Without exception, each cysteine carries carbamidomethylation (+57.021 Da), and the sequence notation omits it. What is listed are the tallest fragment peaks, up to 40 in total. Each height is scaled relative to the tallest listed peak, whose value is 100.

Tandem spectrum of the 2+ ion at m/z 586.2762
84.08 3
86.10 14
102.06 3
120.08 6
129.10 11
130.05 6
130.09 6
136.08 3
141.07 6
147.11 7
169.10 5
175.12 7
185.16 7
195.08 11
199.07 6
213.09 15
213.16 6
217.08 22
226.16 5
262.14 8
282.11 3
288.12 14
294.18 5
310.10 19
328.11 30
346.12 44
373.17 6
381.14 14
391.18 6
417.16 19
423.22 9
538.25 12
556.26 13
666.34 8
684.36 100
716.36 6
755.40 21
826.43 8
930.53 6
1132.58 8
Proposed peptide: [Acetyl]-STDAAPPVEDK
Estimated probability: 0.99
PTMs: acetylation on the N-terminus
Formula: C49H78N12O21
Theoretical neutral mass: 1170.5404 Da
Share of listed intensity explained: 74%
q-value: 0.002
Measured neutral mass: 1170.538 Da
Marked peaks:
  684.36 y6
  346.12 b3
  328.11 b3-H2O
  217.08 internal TD
  755.40 y7
  417.16 b4
  213.09 b2-H2O
  288.12 internal TDA
  538.25 internal PPVED
  129.10 y1-H2O
  423.22 internal PPVE
  826.43 y8
  262.14 y2
  666.34 y6-H2O
  147.11 y1
  391.18 y3
  130.05 b1
  373.17 y3-H2O
  199.07 internal TD-H2O
  130.09 y1-NH3
  294.18 internal PPV
  169.10 internal AP
  84.08 K-NH3 immonium
  102.06 a1

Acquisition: Sample from Verticillium dahliae JR2. Conditions of this sample: strain: JR2; material: mycelium; medium: simulated xylem medium; time: 2 days; extract: GFP pull-down eluate. Protease: trypsin. Mass spectrometer: Q Exactive HF. Fragment peaks have been charge-reduced to 1+ wherever their charge could be determined.